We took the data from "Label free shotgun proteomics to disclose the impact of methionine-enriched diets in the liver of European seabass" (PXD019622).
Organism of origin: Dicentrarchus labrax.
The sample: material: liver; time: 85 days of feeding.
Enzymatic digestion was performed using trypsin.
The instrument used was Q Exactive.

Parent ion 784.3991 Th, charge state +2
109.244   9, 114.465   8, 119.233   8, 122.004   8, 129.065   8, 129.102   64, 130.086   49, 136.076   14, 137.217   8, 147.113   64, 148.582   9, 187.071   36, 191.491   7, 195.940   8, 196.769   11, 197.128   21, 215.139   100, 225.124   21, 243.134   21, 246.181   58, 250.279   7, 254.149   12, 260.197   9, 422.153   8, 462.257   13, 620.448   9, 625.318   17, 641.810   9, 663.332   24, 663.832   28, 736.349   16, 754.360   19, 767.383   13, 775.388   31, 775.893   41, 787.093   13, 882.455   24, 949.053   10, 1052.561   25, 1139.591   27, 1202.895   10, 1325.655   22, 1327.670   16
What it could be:
* ELGESGLKEYSEVK - secure
Mods: none; Chemical formula: C68H110N16O26; Calculated monoisotopic mass: 1566.7777 Da; Error: +3.8 ppm; Explained intensity: 76%; Cleavages seen: 9 of 13; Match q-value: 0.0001; Stretches of unproven order: E1-L2, G3-E4, G6-L7, S11-E12
Matched peaks: 147.113: y1+, 246.181: y2+, 462.257: y4+, 625.318: y5+, 754.360: y6+, 882.455: y7+, 1052.561: y9+, 1139.591: y10+, 1325.655: y12+, 663.332: y12++, 243.134: b2+, 129.102: y1-H2O+, 130.086: y1-NH3+, 736.349: y6-H2O+, 225.124: b2-H2O+, 215.139: a2+, 775.388: precursor-H2O++, 187.071: internal-GE, 136.076: immonium Y, 663.832: y12++ 13C, 775.893: precursor-H2O++ 13C